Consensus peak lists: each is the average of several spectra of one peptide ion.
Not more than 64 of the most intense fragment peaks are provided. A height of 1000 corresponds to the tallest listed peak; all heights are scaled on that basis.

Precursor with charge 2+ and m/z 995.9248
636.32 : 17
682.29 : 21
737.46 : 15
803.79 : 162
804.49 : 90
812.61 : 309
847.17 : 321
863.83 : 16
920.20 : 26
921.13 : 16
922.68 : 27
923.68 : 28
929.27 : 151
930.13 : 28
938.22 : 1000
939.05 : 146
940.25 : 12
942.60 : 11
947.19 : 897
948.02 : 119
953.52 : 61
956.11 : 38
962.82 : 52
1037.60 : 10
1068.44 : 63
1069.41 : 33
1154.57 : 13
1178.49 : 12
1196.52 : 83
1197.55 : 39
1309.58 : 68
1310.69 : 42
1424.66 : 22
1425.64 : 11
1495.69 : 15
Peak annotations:
- y5, 636.32
- b6, 682.29
- y14-H2O 2+ or y14-NH3 2+, 803.79
- y14 2+, 812.61
- y15-H3PO4 2+, 847.17
- p-H3PO4 2+, 947.19
- y8, 953.52
- y9, 1068.44
- y9 13C, 1069.41
- y10, 1196.52
- y10 13C, 1197.55
- y11, 1309.58
- y11 13C, 1310.69
- y12, 1424.66
- y12 13C, 1425.64
Matches:
* ISS[+79.9663]QADIKDDTTC[+57.0215]NSQK	0.75
* IS[+79.9663]SQADIKDDTTC[+57.0215]NSQK	0.25

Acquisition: Source species: Plasmodium falciparum. Fragmentation type: CID. Fragment masses are of low resolution, good to about 0.5 m/z.